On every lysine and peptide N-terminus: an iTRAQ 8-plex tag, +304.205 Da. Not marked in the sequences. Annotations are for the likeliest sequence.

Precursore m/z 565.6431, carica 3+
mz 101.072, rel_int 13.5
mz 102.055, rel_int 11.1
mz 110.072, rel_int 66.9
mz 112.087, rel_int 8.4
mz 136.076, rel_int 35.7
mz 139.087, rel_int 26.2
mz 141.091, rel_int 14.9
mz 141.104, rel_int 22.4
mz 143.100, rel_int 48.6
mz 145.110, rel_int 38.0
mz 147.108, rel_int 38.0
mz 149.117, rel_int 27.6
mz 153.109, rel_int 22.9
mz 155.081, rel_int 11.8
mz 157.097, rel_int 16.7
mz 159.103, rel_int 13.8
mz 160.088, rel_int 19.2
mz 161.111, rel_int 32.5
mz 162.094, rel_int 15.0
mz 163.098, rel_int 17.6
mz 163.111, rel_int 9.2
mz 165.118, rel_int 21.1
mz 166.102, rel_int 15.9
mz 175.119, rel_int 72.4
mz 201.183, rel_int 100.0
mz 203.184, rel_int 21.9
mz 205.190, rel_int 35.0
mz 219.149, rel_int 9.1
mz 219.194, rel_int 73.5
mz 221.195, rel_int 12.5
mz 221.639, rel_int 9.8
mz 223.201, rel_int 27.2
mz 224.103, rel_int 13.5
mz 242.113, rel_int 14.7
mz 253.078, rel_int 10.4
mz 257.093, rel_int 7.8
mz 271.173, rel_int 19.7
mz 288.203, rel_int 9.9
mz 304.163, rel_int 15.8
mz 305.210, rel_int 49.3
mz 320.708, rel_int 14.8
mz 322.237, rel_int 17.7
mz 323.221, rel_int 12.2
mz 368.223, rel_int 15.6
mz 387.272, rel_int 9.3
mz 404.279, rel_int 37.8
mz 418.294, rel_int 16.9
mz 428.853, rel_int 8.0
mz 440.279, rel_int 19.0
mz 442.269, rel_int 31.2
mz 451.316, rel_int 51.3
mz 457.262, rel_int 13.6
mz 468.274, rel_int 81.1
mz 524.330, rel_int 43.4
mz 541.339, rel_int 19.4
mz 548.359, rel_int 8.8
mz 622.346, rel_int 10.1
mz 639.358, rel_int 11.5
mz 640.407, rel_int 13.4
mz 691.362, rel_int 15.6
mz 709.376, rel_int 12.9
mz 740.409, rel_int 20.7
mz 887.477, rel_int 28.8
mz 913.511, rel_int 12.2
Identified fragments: 175.119 = y1; 288.203 = y2; 387.272 = y3; 524.330 = y4; 639.358 = y5; 740.409 = y6; 887.477 = y7; 468.274 = b1; 622.346 = b3; 709.376 = b4; 271.173 = y2-17; 691.362 = b4-18; 440.279 = a1; 224.103 = internal PGS-18; 242.113 = internal PGS; 110.072 = immonium H; 112.087 = immonium R-17; 136.076 = immonium Y; 305.210 = tag ion
Possible identities:
  YPGSVFTDHVLR, firm, 99%
Elemental formula: C71[13C]7H119N20[15N]O21; Calculated mass: 1693.9095 Da; Precursor mass error: -1.2 ppm; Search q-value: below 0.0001; From protein: ATP-citrate synthase (A0A3Q1GYE6); Residues: 658-669; Measured neutral mass: 1693.907 Da; Order not fixed by the main ion series: P2-G3

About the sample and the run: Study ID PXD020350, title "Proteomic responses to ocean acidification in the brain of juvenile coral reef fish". The sample derives from Acanthochromis polyacanthus. Recorded for this sample: material: whole brain; time: juvenile, 5 weeks old; extract: protein, tryptic peptides, SCX fractionated; mixed channels: control and elevated CO2 (short-term, long-term, inter-generational) for sensitive and tolerant parental phenotypes. Protease for the digest: trypsin. Run on Q Exactive HF.